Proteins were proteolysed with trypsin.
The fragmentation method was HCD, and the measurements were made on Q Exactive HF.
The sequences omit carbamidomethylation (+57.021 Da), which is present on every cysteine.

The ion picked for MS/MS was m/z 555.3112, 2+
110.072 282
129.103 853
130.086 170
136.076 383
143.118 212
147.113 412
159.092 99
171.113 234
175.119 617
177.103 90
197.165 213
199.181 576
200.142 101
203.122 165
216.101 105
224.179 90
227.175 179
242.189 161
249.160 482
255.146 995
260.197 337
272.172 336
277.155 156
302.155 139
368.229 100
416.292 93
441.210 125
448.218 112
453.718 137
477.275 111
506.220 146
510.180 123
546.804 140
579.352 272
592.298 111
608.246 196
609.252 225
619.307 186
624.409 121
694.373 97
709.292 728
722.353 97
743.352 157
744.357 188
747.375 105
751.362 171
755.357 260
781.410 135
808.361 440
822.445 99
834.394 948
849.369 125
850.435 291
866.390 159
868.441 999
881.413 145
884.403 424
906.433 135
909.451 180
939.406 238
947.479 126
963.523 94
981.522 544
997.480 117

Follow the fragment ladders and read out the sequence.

The precursor appears at m/z 555.3112 with charge 2+; its neutral mass is 1108.608 Da.

Reading from the C-terminal end, the y series starts at water plus a proton (19.018):
y1 147.113: +128.095 = K
y2 260.197: +113.084 = L/I
y? 416.292: +156.095 = possibly R, or G + V (order not shown)
y? 579.352: +163.060 = Y
y? 694.373: +115.021 = D
y? 781.410: +87.037 = S
y? 868.441: +87.031 = S
y? 981.522: +113.081 = L/I
Remainder from the last y ion to MH+: 128.09 = K

b ladder, read from the N-terminal end, beginning with a proton (1.007):
b2 242.189: +241.182 = possibly K + L/I (order not shown)
b? 751.362: +509.173 = an unassigned stretch
b? 850.435: +99.073 = V
b? 963.523: +113.088 = L/I
Difference between MH+ less water and the last b ion: 128.08 = K

The complement of y 416.292 lies 57.03 from b 751.362: G

Peptide match KLSSDYGVLK; calc. mass 1108.613 Da. The mass differences alone cannot distinguish L from I.

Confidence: very high, 99%
Annotated peaks:
- 129.103: y1-H2O
- 130.086: y1-NH3
- 136.076: Imm-Y
- 147.113: y1
- 224.179: b2-H2O
- 242.189: b2
- 260.197: y2
- 416.292: y4
- 546.804: prec-NH3++
- 579.352: y5
- 694.373: y6
- 751.362: b7
- 781.410: y7
- 850.435: b8
- 868.441: y8
- 963.523: b9
- 981.522: y9
Apparently also in the isolation window: YLSQIESDR, 2+, precursor 555.77. Ions: y1 175.119, b2 277.155, y4 506.220, y5 619.307, y7 834.394, y8 947.479